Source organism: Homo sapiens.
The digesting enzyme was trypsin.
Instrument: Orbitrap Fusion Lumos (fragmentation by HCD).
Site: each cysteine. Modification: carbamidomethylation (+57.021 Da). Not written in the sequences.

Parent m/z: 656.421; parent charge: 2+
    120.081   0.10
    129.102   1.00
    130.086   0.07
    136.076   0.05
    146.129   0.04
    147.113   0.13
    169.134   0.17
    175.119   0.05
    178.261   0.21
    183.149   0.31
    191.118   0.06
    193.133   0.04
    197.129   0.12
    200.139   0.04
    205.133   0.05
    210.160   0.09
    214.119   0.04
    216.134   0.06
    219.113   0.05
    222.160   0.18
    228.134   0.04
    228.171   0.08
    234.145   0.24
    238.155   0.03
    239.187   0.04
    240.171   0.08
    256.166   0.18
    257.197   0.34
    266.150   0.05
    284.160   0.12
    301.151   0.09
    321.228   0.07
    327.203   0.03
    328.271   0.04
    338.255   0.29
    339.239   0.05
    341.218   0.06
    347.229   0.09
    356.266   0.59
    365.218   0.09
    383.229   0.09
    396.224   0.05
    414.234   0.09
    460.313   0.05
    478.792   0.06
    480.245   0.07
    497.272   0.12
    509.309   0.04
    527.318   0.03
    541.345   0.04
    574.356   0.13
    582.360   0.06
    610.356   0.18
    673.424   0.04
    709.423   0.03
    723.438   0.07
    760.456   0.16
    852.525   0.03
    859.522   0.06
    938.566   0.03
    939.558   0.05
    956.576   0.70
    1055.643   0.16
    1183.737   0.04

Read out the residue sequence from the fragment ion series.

The neutral mass of the precursor (m/z 656.421, 2+) is 1310.827 Da.

Start at 19.018 (water plus a proton) and follow the y series from the C-terminus:
y1 147.113: +128.095 = K
y2 234.145: +87.032 = S
y3 347.229: +113.084 = L/I
y4 460.313: +113.084 = L/I
y5 574.356: +114.043 = N
y6 673.424: +99.068 = V
y7 760.456: +87.032 = S
y8 859.522: +99.066 = V
y9 956.576: +97.054 = P
y10 1055.643: +99.067 = V
y11 1183.737: +128.094 = K
The last y ion falls 128.10 short of MH+, which corresponds to K

b-ion ladder, read starting at the N-terminus, from a single proton (1.007):
b2 257.197: +256.190 = perhaps K + K
b3 356.266: +99.069 = V
b ion 852.525: +496.259 = a gap that this step does not resolve

The matching peptide is KKVPVSVNLLSK; 1310.829 Da is its calculated mass. The steps do not tell L from I, so the letters chosen there are not shown by the ladders.

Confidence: confident, 99%
Peak annotations: 129.102 y1-H2O, 956.576 y9, 356.266 b3, 257.197 b2, 338.255 b3-H2O, 234.145 y2, 610.356 internal-PVSVNL, 169.134 internal-VP-CO, 760.456 y7, 1055.643 y10, 147.113 y1, 574.356 y5, 284.160 internal-PVS, 497.272 internal-PVSVN, 197.129 internal-VP, 414.234 internal-SVNL, 347.229 y3, 301.151 internal-SVN, 383.229 internal-VPVS, 240.171 b2-NH3, 228.171 internal-KV, 130.086 y1-NH3, 478.792 y9 2+, 859.522 y8, 216.134 y2-H2O, 341.218 internal-NLL, 939.558 y9-NH3, 266.150 internal-PVS-H2O, 460.313 y4, 339.239 b3-NH3, 239.187 b2-H2O, 214.119 internal-VN, 1183.737 y11, 228.134 internal-NL, 673.424 y6, 328.271 a3, 200.139 internal-NL-CO, 852.525 b8, 327.203 internal-VNL, 938.566 y9-H2O